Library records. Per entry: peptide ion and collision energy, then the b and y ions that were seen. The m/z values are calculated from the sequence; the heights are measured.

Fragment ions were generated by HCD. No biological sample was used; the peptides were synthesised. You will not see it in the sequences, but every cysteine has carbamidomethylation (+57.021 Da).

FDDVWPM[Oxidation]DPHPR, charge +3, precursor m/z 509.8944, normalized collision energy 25
1. 253.65: 130 (y4^2+)
2. 263.10: 210 (b2)
3. 272.17: 80 (y2)
4. 378.13: 350 (b3)
5. 384.68: 30 (y6^2+)
6. 409.23: 10 (y3)
7. 433.20: 1000 (y7^2+)
8. 477.20: 110 (b4)
9. 506.28: 240 (y4)
10. 526.24: 830 (y8^2+)
11. 575.78: 50 (y9^2+)
12. 621.31: 40 (y5)
13. 633.29: 200 (y10^2+)
14. 663.28: 60 (b5)
15. 690.80: 110 (y11^2+)
16. 768.35: 30 (y6)
17. 865.40: 250 (y7)
18. 1051.48: 20 (y8)

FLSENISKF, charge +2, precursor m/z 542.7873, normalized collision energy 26
1. 166.09: 280 (y1)
2. 261.16: 280 (b2)
3. 294.18: 50 (y2)
4. 348.19: 30 (b3)
5. 381.21: 50 (y3)
6. 412.71: 20 (y7^2+)
7. 469.25: 40 (y8^2+)
8. 494.30: 30 (y4)
9. 591.28: 30 (b5)
10. 608.34: 70 (y5)
11. 704.36: 40 (b6)
12. 737.38: 80 (y6)
13. 791.39: 30 (b7)
14. 824.41: 1000 (y7)
15. 919.49: 70 (b8)
16. 937.50: 110 (y8)

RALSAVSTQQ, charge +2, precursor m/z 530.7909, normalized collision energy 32
1. 147.08: 840 (y1)
2. 275.14: 150 (y2)
3. 299.69: 80 (b6^2+)
4. 341.23: 50 (b3)
5. 428.26: 110 (b4)
6. 463.21: 60 (y4)
7. 499.30: 640 (b5)
8. 598.37: 1000 (b6)
9. 685.40: 530 (b7)
10. 786.45: 470 (b8)
11. 914.51: 810 (b9)